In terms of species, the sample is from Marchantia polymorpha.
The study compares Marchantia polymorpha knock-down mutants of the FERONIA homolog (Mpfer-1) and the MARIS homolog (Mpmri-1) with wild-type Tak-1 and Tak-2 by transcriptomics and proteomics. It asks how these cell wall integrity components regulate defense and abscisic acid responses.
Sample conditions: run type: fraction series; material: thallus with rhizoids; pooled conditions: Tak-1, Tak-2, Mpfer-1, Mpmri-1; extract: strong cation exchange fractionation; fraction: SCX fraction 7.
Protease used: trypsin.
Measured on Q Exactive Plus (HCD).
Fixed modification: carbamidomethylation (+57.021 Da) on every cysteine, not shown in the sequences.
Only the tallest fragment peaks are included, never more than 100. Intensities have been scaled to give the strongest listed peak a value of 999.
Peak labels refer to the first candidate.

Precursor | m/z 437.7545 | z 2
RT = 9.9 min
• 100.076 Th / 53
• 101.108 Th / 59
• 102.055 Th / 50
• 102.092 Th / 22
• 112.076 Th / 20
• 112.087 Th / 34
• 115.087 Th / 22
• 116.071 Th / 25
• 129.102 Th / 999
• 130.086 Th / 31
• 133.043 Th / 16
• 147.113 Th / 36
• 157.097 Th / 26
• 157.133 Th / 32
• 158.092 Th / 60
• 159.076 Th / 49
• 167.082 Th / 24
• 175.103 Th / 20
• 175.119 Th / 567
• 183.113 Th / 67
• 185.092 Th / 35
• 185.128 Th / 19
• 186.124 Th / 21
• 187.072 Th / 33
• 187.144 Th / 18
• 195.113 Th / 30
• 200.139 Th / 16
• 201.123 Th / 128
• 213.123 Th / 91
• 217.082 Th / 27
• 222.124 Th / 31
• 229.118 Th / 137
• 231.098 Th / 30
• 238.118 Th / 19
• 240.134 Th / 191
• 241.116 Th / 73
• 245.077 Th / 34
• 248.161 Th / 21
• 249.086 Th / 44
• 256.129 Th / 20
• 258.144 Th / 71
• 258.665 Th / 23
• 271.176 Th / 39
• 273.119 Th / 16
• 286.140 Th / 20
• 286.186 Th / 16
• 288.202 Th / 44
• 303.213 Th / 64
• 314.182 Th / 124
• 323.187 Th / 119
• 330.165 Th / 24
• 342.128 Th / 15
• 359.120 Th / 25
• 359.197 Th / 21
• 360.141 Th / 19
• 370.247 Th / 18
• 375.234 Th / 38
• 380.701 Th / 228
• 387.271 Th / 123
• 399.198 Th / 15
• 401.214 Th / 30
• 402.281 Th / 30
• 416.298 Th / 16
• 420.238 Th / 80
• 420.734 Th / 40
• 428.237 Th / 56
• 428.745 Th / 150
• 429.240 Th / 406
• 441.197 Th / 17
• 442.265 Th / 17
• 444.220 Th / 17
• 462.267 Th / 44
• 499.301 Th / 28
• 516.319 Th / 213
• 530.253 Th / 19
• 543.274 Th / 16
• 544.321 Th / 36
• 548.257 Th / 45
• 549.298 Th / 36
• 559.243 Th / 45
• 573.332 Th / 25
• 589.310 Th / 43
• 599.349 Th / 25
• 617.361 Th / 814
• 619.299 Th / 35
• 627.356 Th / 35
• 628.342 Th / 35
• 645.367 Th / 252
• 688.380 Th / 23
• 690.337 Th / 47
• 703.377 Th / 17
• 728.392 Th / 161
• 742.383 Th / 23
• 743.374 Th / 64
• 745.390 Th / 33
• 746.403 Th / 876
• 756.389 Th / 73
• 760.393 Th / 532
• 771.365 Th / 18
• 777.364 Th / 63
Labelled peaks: 175.12 y1, 288.20 y2, 387.27 y3, 617.36 y5, 746.40 y6, 258.14 b2, 158.09 y1-17, 271.18 y2-17, 370.25 y3-17, 599.35 y5-18, 728.39 y6-18, 240.13 b2-18, 241.12 b2-17, 101.11 a1, 428.75 parent-18(2+), 429.24 parent-17(2+), 201.12 internal EV-28, 229.12 internal EV, 231.10 internal ET, 330.17 internal TEV, 342.13 internal ETE-18, 360.14 internal ETE, 102.06 E immonium, 112.09 R-17 immonium
Ranked matches: {"KETEVLR": 0.99}
Modifications: none | Precursor mass error: +2.8 ppm | Explained intensity: 47% | Observed mass: 873.494 Da